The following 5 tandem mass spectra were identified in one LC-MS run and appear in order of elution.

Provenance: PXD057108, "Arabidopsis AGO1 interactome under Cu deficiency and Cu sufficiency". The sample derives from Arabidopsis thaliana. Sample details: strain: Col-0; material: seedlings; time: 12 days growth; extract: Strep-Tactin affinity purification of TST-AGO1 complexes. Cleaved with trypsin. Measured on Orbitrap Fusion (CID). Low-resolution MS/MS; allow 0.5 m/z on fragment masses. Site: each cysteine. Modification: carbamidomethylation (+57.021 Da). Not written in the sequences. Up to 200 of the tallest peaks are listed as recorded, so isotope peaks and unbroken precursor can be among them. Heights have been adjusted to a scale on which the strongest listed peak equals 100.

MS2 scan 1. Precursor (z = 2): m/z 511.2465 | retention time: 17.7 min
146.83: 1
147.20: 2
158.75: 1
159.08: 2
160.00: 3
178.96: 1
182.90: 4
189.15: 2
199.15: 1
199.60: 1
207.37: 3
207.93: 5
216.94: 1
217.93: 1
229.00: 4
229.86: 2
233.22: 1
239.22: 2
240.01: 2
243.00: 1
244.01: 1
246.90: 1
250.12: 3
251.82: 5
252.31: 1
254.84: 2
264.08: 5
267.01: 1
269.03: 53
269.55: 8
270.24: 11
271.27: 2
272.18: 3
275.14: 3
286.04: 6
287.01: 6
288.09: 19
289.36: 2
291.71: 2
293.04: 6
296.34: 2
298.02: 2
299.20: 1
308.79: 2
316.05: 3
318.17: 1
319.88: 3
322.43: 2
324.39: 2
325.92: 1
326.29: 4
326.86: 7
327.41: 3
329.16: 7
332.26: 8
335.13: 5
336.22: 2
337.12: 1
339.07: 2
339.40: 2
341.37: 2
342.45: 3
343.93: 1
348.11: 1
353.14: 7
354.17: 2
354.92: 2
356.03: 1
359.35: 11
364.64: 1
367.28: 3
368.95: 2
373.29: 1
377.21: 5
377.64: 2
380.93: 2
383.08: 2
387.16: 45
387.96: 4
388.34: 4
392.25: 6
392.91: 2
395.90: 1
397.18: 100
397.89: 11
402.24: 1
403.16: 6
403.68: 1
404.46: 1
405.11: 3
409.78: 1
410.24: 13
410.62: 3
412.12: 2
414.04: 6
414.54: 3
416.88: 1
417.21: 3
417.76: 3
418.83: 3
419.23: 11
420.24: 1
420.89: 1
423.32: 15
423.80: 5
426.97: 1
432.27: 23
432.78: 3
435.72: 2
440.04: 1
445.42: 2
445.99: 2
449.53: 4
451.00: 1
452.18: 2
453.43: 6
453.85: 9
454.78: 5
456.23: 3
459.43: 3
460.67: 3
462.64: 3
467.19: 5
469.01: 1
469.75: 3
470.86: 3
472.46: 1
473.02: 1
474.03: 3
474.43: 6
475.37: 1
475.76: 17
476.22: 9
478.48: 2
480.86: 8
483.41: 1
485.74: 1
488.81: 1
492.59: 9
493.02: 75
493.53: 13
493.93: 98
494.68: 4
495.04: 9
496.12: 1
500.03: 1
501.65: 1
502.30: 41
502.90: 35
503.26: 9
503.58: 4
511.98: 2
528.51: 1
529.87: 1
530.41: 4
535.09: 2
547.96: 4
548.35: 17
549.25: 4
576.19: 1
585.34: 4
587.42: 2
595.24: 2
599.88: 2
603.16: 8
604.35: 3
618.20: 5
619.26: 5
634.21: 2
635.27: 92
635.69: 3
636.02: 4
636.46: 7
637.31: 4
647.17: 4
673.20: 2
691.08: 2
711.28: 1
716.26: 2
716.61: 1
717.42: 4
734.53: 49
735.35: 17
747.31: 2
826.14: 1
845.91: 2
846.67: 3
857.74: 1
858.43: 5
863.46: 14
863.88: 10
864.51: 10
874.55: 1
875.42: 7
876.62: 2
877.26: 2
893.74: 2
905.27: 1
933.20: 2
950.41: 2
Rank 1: ASEVSESGQK (very strong, 99%)
Peaks accounted for: 635.27 [y6]; 734.53 [y7]; 387.16 [b4]; 502.30 [p-18^2+]; 432.27 [y8^2+]; 288.09 [b3]; 475.76 [y9^2+]; 548.35 [y5]; 735.35 [y7 isotope]; 423.32 [y8-18^2+]; 863.46 [y8]; 419.23 [y4]; 603.16 [b6]; 332.26 [y3]; 875.42 [b9]; 387.96 [b4 isotope]; 549.25 [y5 isotope]; 585.34 [b6-18]; 456.23 [b5-18]; 275.14 [y2]; 604.35 [b6 isotope]; 747.31 [b8]; 876.62 [b9 isotope]; 159.08 [b2]; 147.20 [y1]; 420.24 [y4 isotope]

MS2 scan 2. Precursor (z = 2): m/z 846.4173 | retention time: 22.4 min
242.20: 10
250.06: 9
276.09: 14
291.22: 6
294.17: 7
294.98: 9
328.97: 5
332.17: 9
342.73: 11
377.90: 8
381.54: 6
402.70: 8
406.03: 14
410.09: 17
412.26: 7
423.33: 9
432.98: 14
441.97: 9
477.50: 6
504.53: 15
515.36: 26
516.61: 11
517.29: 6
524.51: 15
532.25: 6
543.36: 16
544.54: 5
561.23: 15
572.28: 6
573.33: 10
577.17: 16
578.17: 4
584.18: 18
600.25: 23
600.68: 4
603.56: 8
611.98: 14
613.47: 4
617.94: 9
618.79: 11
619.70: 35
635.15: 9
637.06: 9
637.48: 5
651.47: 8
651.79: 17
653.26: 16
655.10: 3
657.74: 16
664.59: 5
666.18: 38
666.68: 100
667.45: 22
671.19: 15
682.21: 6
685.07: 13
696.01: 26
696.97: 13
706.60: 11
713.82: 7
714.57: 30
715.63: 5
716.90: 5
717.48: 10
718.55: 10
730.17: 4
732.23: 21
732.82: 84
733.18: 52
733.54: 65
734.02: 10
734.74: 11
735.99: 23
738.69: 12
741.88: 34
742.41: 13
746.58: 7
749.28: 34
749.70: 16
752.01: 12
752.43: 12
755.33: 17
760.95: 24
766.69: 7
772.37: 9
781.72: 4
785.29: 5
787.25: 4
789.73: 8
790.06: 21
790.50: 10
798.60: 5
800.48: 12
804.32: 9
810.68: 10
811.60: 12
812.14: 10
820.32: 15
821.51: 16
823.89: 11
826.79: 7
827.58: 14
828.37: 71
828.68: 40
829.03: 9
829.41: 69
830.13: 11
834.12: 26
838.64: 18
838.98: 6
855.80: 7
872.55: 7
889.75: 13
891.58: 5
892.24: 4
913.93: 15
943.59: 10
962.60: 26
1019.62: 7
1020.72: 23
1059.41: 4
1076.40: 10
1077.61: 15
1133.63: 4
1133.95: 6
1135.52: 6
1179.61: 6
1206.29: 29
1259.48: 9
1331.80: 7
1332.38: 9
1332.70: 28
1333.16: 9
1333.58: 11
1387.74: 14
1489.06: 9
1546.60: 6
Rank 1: TASTPTGGGAAASTQQTGK (strong, 90%)
Peaks accounted for: 666.68 [y15^2+]; 749.28 [y7]; 962.60 [y10]; 561.23 [y5]; 820.32 [y8]; 1387.74 [b16]; 242.20 [b3-18]; 1076.40 [y12]; 943.59 [b12]; 617.94 [y14^2+]; 1259.48 [b15]; 1331.80 [y15]; 1019.62 [y11]; 872.55 [b11]; 716.90 [y16^2+]; 891.58 [y9]; 730.17 [b9]; 1133.63 [y13]; 1059.41 [y12-17]

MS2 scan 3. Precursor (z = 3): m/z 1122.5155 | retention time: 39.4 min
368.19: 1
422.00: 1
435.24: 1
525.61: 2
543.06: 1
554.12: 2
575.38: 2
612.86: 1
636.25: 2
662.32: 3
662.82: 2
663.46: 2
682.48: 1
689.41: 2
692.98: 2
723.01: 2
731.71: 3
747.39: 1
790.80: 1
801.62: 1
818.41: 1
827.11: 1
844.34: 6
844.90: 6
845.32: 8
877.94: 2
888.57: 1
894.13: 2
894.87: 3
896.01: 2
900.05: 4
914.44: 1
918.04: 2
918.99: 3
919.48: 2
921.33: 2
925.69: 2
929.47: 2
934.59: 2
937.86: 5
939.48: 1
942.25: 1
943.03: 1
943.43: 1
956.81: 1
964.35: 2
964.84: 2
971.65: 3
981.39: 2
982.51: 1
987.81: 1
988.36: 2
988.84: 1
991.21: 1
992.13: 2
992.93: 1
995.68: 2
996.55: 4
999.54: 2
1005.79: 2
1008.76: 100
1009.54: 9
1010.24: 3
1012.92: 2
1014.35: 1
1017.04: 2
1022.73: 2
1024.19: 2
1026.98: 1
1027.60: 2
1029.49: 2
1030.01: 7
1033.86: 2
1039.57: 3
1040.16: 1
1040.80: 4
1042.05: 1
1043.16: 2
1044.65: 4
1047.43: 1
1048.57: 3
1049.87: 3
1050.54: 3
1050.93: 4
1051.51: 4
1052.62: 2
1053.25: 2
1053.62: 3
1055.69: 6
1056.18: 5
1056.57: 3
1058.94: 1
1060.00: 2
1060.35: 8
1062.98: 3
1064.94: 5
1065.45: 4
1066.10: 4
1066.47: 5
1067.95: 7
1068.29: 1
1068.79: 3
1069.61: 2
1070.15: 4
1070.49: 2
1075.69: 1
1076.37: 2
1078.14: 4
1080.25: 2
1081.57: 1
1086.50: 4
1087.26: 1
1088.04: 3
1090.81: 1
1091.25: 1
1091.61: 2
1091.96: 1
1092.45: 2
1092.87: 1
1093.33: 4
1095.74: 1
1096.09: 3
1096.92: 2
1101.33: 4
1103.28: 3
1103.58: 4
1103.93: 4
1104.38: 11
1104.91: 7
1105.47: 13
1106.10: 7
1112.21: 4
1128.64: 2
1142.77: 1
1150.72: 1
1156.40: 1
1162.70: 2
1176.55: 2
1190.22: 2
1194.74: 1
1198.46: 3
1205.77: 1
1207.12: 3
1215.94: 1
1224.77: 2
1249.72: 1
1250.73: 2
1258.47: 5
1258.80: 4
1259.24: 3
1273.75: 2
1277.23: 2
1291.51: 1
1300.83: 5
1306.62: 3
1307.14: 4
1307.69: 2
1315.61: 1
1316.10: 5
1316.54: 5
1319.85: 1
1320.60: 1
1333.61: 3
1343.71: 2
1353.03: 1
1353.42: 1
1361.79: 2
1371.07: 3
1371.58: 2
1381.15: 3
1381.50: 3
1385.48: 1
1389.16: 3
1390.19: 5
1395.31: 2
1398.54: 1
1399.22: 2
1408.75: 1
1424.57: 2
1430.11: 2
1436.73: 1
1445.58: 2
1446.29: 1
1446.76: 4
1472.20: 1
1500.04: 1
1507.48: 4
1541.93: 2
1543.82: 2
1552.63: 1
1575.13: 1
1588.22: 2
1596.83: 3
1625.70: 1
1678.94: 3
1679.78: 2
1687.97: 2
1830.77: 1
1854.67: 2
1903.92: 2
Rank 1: AETSSLFNSEQNNQQPQTHSSMEKPQFDR (strong, 90%)
Peaks accounted for: 1066.47 [b10]; 1086.50 [y18^2+]; 1258.80 [y21^2+]; 662.32 [y5]; 1389.16 [y23^2+]; 1050.54 [y8]; 1903.92 [b17]

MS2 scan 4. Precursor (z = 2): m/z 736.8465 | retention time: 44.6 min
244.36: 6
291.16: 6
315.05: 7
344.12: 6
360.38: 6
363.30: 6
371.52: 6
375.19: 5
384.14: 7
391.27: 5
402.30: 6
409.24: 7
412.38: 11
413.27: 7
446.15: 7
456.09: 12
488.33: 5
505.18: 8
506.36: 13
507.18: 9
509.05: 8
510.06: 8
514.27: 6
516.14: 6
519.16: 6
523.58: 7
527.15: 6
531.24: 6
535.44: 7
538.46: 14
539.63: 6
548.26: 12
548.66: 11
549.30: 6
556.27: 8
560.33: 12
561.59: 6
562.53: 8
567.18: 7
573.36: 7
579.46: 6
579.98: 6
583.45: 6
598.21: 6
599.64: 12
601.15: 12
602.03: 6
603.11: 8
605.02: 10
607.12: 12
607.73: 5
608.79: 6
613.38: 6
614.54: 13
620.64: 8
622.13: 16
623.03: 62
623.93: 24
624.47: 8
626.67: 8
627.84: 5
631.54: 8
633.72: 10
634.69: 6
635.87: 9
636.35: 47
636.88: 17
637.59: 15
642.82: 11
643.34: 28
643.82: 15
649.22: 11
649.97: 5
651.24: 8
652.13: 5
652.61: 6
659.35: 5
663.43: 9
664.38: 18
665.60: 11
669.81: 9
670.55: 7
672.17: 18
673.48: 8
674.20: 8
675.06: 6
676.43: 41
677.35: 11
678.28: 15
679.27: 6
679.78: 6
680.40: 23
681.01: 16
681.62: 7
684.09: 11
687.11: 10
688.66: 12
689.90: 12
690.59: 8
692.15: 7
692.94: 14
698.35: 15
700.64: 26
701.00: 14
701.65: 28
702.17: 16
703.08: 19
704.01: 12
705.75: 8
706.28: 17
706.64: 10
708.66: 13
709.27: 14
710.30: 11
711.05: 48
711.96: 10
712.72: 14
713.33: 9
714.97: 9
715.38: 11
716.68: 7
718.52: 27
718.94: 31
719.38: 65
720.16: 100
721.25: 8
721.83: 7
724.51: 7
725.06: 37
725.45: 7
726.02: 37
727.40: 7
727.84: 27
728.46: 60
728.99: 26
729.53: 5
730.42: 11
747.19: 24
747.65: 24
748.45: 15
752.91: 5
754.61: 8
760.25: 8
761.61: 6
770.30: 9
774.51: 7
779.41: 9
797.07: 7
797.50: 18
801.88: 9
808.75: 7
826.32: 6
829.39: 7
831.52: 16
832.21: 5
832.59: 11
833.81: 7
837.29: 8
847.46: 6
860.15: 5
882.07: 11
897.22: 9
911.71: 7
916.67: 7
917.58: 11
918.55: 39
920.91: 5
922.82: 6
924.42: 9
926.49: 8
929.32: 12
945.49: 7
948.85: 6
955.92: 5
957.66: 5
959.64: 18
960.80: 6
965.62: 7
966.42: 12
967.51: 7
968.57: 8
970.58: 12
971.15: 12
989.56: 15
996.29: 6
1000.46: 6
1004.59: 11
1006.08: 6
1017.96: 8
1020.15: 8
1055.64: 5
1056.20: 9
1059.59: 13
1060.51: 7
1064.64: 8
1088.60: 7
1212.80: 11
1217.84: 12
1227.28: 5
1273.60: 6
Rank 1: TSYGFGIAGAGNDSR (strong, 90%)
Peaks accounted for: 676.43 [y7]; 727.84 [p-18^2+]; 797.50 [b8]; 538.46 [b5-18]; 548.26 [y5]; 677.35 [y7 isotope]; 917.58 [y10]; 779.41 [b8-18]; 556.27 [b5]; 1064.64 [y11]; 409.24 [b4]; 539.63 [b5-18 isotope]; 613.38 [b6]; 391.27 [b4-18]

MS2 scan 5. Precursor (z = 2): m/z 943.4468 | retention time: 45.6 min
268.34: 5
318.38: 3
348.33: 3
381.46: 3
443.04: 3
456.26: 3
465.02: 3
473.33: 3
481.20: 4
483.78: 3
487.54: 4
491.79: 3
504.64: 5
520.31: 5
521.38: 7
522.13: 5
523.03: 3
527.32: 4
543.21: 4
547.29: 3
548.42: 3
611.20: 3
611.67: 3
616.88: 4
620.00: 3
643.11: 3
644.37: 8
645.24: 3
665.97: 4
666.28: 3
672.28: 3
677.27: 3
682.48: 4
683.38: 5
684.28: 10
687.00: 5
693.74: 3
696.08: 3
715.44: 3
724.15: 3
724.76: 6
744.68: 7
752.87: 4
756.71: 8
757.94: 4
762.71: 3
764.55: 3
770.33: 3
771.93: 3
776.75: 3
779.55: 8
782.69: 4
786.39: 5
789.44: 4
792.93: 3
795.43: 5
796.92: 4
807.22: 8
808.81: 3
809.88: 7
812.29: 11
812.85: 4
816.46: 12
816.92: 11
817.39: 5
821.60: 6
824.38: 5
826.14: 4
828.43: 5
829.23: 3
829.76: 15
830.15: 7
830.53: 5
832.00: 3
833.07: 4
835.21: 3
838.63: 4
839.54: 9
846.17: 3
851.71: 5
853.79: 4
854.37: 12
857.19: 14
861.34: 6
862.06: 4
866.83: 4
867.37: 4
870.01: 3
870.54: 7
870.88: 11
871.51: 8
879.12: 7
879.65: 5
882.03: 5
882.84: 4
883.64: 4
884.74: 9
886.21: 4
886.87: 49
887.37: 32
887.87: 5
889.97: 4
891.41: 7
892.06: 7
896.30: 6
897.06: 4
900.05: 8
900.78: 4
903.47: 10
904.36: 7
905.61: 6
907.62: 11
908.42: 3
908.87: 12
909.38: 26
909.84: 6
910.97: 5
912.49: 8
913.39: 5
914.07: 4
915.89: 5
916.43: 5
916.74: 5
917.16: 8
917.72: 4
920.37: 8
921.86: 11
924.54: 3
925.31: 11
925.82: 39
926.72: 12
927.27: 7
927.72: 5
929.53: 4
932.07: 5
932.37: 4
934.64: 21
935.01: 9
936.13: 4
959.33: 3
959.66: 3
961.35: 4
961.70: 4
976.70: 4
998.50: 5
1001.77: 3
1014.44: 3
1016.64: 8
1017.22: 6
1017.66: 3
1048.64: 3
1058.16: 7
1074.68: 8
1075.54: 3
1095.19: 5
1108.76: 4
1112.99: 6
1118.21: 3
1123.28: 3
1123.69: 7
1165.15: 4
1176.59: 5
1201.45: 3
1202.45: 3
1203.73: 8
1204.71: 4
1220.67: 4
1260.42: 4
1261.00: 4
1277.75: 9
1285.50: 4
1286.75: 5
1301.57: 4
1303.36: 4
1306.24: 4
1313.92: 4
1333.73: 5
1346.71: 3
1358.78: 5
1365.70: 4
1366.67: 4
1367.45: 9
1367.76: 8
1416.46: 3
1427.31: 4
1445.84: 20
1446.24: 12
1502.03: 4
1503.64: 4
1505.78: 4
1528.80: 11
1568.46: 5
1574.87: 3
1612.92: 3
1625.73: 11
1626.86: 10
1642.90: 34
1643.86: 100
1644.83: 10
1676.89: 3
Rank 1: IPTAHYEFGANYYDPK (very strong, 99%)
Peaks accounted for: 886.87 [y15^2+]; 1642.90 [b14]; 934.64 [p-18^2+]; 829.76 [y14-18^2+]; 1625.73 [b14-17]; 812.29 [b7]; 1626.86 [b14-17 isotope]; 684.28 [y11^2+]; 1074.68 [y9]; 1016.64 [b9]; 1203.73 [y10]; 870.54 [y7]; 1204.71 [y10 isotope]; 1075.54 [y9 isotope]; 1574.87 [y13]; 1346.71 [b12-18]; 959.66 [b8]